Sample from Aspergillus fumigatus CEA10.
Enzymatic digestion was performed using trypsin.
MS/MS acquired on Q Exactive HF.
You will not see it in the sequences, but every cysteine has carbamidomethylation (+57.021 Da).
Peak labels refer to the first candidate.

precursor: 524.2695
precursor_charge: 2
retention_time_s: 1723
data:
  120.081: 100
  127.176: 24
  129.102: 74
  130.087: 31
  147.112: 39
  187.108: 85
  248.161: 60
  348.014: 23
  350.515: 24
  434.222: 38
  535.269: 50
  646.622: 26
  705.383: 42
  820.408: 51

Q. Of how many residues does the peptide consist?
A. Residues: 10.

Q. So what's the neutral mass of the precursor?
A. 1046.524 Da, the result of (m/z minus 1.00728) times 2.

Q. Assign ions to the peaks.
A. y1-H2O at 129.10, y1-NH3 at 130.09, y1 at 147.11, y2 at 248.16, y4 at 434.22, y5 at 535.27, y7 at 705.38, y8 at 820.41

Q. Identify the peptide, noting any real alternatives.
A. VQDGLTGETK
Est. probability: 98%

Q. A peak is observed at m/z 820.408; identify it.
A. m/z 820.408, ion y8, the last 8 residues (DGLTGETK), charge 1+.

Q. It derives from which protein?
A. Serine/threonine protein kinase (GSK3, A0A229W212), residues 52 to 61.

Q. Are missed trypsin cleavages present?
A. None present.